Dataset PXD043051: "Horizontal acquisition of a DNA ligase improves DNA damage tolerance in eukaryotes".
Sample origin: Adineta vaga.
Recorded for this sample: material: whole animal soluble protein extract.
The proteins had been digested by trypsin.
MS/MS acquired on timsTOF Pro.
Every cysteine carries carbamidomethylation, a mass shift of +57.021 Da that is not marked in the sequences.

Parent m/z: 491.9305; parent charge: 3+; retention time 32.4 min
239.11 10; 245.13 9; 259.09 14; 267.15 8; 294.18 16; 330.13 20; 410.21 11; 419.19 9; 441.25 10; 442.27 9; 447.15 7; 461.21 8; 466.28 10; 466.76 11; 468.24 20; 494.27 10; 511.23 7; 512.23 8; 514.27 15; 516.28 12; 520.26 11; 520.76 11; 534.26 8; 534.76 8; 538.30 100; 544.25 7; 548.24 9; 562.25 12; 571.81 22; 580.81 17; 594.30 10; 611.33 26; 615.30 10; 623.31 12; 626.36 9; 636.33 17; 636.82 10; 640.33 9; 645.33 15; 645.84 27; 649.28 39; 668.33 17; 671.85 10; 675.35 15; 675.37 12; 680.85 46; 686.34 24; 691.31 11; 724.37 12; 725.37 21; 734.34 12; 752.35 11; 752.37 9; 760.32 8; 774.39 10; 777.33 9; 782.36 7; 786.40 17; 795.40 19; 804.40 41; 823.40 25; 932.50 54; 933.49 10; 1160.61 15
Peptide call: IAEEVKEHPFFK
Conf.: near certain
Chemical formula: C70H104N16O19; Precursor error: +2.2 ppm; Explained intensity: 47%; Backbone bonds with an ion: 10 of 11; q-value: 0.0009; Observed mass: 1472.770 Da; Residues the ladder does not order: F11-K12
Marked peaks: 259.09 is int EE, 294.18 is y2, 330.13 is int AEE, 441.25 is y3, 466.76 is y7 2+, 494.27 is int VKEH, 511.23 is int EHPF, 516.28 is y8 2+, 538.30 is y4, 571.81 is y9-H2O 2+, 580.81 is y9 2+, 636.33 is y10-H2O 2+, 636.82 is y10-NH3 2+, 645.33 is y10 2+, 671.85 is y11-H2O 2+, 675.35 is y5, 680.85 is y11 2+, 786.40 is y6-H2O, 804.40 is y6, 932.50 is y7, 1160.61 is y9